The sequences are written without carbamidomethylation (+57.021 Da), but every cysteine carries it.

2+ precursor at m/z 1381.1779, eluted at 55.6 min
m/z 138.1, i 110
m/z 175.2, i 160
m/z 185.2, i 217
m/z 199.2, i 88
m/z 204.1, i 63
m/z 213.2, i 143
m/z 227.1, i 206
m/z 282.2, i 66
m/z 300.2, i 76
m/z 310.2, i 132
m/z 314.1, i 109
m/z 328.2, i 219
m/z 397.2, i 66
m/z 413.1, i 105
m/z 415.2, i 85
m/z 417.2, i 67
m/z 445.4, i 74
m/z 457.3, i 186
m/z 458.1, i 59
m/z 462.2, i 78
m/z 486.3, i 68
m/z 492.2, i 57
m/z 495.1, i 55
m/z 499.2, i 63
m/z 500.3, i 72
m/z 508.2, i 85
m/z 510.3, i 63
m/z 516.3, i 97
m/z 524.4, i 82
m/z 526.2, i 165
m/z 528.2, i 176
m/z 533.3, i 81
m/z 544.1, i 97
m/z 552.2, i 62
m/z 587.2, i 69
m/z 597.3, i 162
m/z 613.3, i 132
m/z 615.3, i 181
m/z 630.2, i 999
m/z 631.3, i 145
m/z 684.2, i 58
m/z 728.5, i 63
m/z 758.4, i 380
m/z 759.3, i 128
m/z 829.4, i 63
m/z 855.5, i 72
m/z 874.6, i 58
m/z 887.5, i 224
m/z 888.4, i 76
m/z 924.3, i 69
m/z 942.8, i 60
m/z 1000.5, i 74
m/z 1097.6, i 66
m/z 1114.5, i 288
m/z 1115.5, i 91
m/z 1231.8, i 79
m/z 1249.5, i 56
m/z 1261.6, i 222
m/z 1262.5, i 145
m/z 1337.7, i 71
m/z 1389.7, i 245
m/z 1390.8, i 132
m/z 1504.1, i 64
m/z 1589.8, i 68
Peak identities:
mz,ion
175.2,y1
462.2,y4
533.3,y5
630.2,y6
758.4,y7
887.5,y8
1000.5,y9
1114.5,y10
1261.6,y11
1389.7,y12
1589.8,y14
924.3,y16²⁺
213.2,b2
300.2,b3
397.2,b4
526.2,b5
445.4,y4-NH3
516.3,y5-NH3
613.3,y6-NH3
1097.6,y10-NH3
282.2,b3-H2O
508.2,b5-H2O
185.2,a2
728.5,a7
631.3,y6 iso1
759.3,y7 iso1
888.4,y8 iso1
1115.5,y10 iso1
1262.5,y11 iso1
1390.8,y12 iso1
Sequence: LVSPETEASEESLQFNLEKPATGER
Certainty: high
Mods: none
Elemental formula: C118H189N31O45
Bonds covered: 16 of 24
Protein match: TP53-binding protein 1 (TP53BP1, Q12888)
Precursor neutral mass: 2760.341 Da

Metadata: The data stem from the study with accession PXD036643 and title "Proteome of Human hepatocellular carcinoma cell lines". Derived from Homo sapiens. Cells lysed in T-PER with sonication, FASP trypsin digestion, high-pH reversed-phase tip fractionation into six fractions; nanoLC C18 80-min gradient on Orbitrap Fusion Lumos, DDA with HCD and ion-trap MS2. Sample conditions: run type: fraction series; strain: HCCLM3; material: cultured cells; health: hepatocellular carcinoma; medium: DMEM with 10% fetal bovine serum; extract: whole-cell lysate tryptic peptides, high-pH reversed-phase fractionated; fraction: 3. enzyme=trypsin. Ions fragmented via HCD. Low-resolution MS/MS; allow 0.5 m/z on fragment masses.